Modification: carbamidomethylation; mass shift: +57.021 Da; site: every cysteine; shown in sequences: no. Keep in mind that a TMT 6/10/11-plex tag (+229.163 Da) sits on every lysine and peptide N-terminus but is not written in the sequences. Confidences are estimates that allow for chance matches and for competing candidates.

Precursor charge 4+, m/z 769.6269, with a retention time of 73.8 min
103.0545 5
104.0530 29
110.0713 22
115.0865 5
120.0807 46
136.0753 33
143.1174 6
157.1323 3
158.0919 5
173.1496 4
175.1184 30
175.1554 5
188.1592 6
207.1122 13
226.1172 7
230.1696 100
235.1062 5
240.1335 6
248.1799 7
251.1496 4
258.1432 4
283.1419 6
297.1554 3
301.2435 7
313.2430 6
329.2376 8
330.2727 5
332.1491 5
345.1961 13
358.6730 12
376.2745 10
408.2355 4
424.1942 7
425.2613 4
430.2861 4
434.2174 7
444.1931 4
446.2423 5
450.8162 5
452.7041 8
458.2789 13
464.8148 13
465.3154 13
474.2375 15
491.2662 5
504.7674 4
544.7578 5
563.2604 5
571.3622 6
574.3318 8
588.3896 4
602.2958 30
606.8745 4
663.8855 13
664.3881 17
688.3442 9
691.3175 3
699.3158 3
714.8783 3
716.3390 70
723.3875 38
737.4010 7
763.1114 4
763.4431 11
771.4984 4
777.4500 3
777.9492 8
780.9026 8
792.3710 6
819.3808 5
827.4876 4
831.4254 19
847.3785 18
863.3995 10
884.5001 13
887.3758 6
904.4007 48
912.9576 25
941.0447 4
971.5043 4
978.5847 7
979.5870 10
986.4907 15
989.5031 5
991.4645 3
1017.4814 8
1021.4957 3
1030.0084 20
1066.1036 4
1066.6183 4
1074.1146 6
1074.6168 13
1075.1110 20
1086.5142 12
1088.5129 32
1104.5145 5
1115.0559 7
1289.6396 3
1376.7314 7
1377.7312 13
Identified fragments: 175.1184 (y1 +R), 434.2174 (y3 +QM), 563.2604 (y4 +E), 691.3175 (y5 +Q), 792.3710 (y6 +T), 863.3995 (y7 +A), 991.4645 (y8 +Q), 1088.5129 (y9 +P), 544.7578 (y9^2), 723.3875 (y10^2 +K), 780.9026 (y11^2 +D), 831.4254 (y12^2 +T), 912.9576 (y13^2 +Y), 986.4907 (y14^2 +F), 1030.0084 (y15^2 +S), 1115.0559 (y17^2 +GL), 345.1961 (b1 +D), 474.2375 (b2 +E), 602.2958 (b3 +Q), 716.3390 (b4 +N), 847.3785 (b5 +M), 904.4007 (b6 +G), 1017.4814 (b7 +L), 1104.5145 (b8 +S), 158.0919 (y1-NH3), 714.8783 (y10-NH3^2), 1021.4957 (y15-NH3^2), 699.3158 (b4-NH3), 887.3758 (b6-NH3), 1086.5142 (b8-H2O), 446.2423 (a2), 688.3442 (a4), 819.3808 (a5), 207.1122 (internal SF-CO), 226.1172 (internal PQ), 235.1062 (internal SF), 240.1335 (internal GLS-H2O), 258.1432 (internal GLS), 297.1554 (internal PQA), 737.4010 (internal YTDK), 104.0530 (M immonium), 120.0807 (F immonium), 136.0753 (Y immonium), 230.1696 (whole tag)
Proposed sequence: DEQNMGLSFYTDKPQATQEQMR (prob. 99%)
Monoisotopic mass: 3074.4843 Da
Precursor error: -1.9 ppm
Share of listed intensity explained: 65%
Bonds covered: 20 of 21
Likely also present: VELKPGEDLNVNIHLR/3 at m/z 768.79, with 425.2613 (y3), 458.2789 (b2), 571.3622 (b3), 978.5847 (y8), 1376.7314 (y12)

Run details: This sample is of Felis catus origin. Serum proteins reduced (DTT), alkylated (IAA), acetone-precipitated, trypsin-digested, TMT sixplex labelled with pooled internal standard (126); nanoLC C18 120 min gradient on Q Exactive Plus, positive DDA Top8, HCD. Recorded for this sample: material: serum. The sample was digested using trypsin.